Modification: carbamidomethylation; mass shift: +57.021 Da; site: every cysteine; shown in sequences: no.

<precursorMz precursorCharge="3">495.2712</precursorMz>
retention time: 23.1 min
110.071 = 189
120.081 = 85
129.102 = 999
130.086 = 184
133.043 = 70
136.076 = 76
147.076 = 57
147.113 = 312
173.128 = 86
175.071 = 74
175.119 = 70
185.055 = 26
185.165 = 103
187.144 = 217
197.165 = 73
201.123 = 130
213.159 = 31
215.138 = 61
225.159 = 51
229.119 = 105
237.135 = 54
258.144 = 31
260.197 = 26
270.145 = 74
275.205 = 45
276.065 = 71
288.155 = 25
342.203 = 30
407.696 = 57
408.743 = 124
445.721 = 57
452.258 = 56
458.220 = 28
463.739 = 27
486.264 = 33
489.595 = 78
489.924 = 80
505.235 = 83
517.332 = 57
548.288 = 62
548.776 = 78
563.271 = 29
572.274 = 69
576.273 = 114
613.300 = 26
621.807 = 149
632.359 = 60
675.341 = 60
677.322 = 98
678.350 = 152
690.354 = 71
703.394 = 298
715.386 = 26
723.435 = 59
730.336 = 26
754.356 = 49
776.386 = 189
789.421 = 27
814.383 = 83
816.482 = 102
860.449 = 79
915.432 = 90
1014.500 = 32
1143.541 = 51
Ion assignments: y1-H2O at 129.102, y1 at 147.113, immonium H at 110.071, y1-NH3 at 130.086, y11^2 at 678.350, y10^2 at 621.807, y5 at 677.322, y7 at 915.432, y6 at 814.383, prec-NH3^3 iso1 at 489.924, prec-NH3^3 at 489.595, b9^2 at 548.776, immonium C(cam) at 133.043, y9^2 at 572.274, y4 at 548.288, y6^2 at 407.696, y9 at 1143.541, b2-NH3 at 225.159, y8 at 1014.500, y2-NH3 at 258.144, internal LVE at 342.203, y9-H2O^2 at 563.271, y7^2 at 458.220, y10-NH3^2 at 613.300
Potential peptides:
- KLVEVTHECLQK 99%
PTMs: only the fixed ones | Molecular formula: C64H110N18O20S | Error: +3.6 ppm | Share of listed intensity explained: 50% | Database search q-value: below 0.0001 | Organism: Nasonia vitripennis | Order not shown by the fragments: L10-Q11

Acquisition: Species: Nasonia vitripennis. Protein cleavage by trypsin. The measurements were made on Q Exactive HF.